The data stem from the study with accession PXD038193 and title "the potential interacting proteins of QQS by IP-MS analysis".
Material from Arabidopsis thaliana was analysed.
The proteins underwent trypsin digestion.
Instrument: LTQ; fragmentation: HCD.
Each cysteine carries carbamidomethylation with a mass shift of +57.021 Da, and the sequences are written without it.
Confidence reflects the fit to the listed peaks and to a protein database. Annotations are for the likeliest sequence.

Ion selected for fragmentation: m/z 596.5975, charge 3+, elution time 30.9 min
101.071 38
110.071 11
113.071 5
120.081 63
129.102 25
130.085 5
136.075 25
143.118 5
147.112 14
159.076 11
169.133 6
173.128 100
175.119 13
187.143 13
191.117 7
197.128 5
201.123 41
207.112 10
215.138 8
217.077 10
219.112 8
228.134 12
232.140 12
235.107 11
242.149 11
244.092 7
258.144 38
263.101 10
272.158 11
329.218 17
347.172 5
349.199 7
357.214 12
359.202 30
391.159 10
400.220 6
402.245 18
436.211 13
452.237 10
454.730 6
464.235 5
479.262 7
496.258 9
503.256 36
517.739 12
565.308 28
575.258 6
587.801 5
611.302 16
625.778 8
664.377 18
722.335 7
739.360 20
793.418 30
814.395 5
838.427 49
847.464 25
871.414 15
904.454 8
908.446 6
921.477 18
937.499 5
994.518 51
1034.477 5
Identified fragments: 175.119: y(1) +R; 359.202: y(3) +PS; 496.258: y(4) +H; 814.395: y(8); 871.414: y(9) +G; 436.211: y(9)^2; 1034.477: y(10) +Y; 517.739: y(10)^2; 575.258: y(11)^2 +D; 625.778: y(12)^2 +T; 263.101: b(2) +FD; 391.159: b(3) +Q; 739.360: y(7)-H2O; 235.107: a(2); 101.071: Q immonium; 110.071: H immonium; 120.081: F immonium; 136.075: Y immonium
Suggested sequence: FDQFTDYGGGGFHPSR (confident)
Formula: C81H106N22O25
Precursor error: +0.4 ppm
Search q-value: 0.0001